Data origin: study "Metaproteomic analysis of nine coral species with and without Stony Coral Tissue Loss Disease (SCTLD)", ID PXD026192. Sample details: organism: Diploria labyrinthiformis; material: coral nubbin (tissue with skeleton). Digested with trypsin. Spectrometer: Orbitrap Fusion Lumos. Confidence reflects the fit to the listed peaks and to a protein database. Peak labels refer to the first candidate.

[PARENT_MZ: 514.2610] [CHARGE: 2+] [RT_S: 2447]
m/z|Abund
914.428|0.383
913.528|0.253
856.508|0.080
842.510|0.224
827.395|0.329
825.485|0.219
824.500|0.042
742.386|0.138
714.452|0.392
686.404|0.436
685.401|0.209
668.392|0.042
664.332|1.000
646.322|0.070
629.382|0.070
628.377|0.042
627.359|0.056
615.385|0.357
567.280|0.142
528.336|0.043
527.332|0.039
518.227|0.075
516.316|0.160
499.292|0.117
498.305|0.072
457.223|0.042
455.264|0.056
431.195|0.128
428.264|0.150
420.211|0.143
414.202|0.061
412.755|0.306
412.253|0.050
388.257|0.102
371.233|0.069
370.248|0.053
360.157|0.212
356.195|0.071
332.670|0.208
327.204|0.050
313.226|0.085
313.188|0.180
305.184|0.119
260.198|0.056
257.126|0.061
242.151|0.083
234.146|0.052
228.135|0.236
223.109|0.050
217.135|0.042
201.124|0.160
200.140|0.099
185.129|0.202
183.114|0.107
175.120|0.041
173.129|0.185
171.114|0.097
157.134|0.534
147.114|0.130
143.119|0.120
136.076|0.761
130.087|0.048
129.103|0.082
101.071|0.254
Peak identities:
  129.103 y1-H2O+
  130.087 y1-NH3+
  136.076 imm(Y)
  147.114 y1+
  173.129 a2+
  183.114 b2-H2O+
  201.124 b2+
  234.146 y2+
  305.184 y3+
  332.670 y6++
  360.157 PFD internal
  414.202 y7++
  420.211 y4+
  431.195 PFDA internal
  518.227 PFDAS internal
  567.280 y5+
  646.322 y6-H2O+
  664.332 y6+
  827.395 y7+
  914.428 y8+
Proposed peptide: ISYPFDASK
Chance of being right: 0.99
Modified residues: none
Matched intensity: 42%
Precursor neutral mass: 1026.507 Da
Order not shown by the fragments: none